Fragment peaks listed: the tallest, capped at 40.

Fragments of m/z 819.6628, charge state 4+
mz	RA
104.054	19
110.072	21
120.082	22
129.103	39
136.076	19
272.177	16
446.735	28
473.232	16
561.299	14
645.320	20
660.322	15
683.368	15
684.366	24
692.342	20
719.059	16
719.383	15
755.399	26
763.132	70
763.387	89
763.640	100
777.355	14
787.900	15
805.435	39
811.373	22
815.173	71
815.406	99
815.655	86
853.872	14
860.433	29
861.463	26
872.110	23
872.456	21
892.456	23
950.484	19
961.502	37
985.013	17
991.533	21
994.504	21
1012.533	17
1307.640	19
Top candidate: EPHWLSQEDSVTEKLMFQVVHAMHLAGR [0.60]
Peak labels: {"684.37": "y6", "755.40": "y7", "892.46": "y8", "446.74": "y8^2", "991.53": "y9", "683.37": "y12^2", "805.44": "y14^2", "645.32": "b5-H2O", "815.41": "precursor-NH3^4", "104.05": "imm M", "110.07": "imm H", "120.08": "imm F", "815.66": "precursor-NH3^4 M+1"}

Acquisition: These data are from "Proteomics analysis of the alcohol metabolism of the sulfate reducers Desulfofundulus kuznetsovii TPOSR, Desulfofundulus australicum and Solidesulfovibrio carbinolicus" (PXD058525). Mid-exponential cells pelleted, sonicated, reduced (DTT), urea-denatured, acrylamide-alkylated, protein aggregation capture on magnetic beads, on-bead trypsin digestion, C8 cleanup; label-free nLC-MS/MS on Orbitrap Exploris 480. Recorded for this sample: material: cells; genotype: wild type; treatment: electron donor: methanol; dose: 20 mM; medium: sulfate basal medium with cobalt and vitamin B12; time: mid-exponential phase. Protein cleavage by trypsin. Measured on Orbitrap Exploris 480 (HCD).